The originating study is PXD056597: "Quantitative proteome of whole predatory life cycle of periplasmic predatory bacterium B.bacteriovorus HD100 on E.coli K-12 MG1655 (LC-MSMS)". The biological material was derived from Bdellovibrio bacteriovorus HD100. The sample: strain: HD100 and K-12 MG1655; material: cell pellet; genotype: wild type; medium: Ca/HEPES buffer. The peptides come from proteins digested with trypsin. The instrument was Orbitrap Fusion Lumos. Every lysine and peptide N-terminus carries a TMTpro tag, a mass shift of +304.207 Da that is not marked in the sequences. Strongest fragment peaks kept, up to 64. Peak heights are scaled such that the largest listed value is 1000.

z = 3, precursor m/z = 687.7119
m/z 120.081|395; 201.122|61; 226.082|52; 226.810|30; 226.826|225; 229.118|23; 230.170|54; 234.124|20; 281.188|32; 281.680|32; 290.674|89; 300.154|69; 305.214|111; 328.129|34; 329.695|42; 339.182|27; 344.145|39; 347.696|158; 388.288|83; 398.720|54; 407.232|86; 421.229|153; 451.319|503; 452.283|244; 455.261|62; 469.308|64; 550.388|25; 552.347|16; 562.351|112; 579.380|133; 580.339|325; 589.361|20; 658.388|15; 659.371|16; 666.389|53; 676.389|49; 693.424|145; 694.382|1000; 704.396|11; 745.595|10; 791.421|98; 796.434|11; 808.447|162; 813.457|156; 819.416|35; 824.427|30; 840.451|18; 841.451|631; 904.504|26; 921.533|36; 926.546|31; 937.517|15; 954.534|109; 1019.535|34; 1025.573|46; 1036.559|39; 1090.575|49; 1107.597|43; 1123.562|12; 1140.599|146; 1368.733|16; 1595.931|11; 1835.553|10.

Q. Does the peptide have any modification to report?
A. No.

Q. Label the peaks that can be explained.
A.
120.081  imm(F)
201.122  internal DL-CO
229.118  internal DL
281.680  y2-NH3++
300.154  internal IAD
305.214  whole tag
344.145  internal DLD
451.319  y1
452.283  b1
552.347  a2
562.351  y2-NH3
579.380  y2
580.339  b2
666.389  a3
676.389  y3-NH3
693.424  y3
694.382  b3
791.421  y4-NH3
808.447  y4
813.457  a4
824.427  b4-NH3
841.451  b4
904.504  y5-NH3
921.533  y5
926.546  a5
937.517  b5-NH3
954.534  b5
1019.535  y6-NH3
1025.573  b6
1036.559  y6
1090.575  y7-NH3
1107.597  y7
1140.599  b7

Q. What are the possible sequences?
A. FQNFIADLDNQK [almost certain]

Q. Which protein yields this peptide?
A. VWFA domain-containing protein (Bd0875, Q6MPH9), residues 82 to 93.

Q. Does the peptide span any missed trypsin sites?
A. Missed sites: 0.